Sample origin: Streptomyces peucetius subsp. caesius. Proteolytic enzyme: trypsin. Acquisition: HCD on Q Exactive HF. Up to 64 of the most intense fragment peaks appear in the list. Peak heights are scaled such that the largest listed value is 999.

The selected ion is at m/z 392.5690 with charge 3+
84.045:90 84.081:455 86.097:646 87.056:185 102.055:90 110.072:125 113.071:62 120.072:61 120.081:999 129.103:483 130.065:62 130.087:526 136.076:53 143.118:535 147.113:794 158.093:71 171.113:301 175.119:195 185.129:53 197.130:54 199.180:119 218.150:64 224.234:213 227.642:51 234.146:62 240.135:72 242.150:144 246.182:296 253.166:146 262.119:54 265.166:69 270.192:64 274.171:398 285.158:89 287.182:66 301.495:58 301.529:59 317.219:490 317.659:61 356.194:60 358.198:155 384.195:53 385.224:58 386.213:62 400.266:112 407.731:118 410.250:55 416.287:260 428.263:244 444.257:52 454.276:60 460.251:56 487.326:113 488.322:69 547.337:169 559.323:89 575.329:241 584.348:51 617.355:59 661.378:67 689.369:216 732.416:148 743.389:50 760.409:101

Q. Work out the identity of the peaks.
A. [(147.113, "y1"), (246.182, "y2"), (317.219, "y3"), (416.287, "y4"), (487.326, "y5"), (270.192, "b2"), (428.263, "b4"), (575.329, "b5"), (689.369, "b6"), (760.409, "b7"), (129.103, "y1-H2O"), (130.087, "y1-NH3"), (584.348, "y6-NH3"), (253.166, "b2-NH3"), (410.250, "b4-H2O"), (743.389, "b7-NH3"), (400.266, "a4"), (547.337, "a5"), (661.378, "a6"), (732.416, "a7"), (143.118, "int AV-CO"), (171.113, "int AV"), (242.150, "int AVA"), (262.119, "int FN"), (285.158, "int NAV"), (356.194, "int NAVA"), (84.081, "immonium K-NH3"), (86.097, "immonium L/I"), (87.056, "immonium N"), (120.081, "immonium F")]

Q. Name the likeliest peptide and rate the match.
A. IRGTFNAVAVK, probability 99%

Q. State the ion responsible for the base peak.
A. The ion immonium F gives the peak at m/z 120.081; it corresponds to the immonium ion of phenylalanine.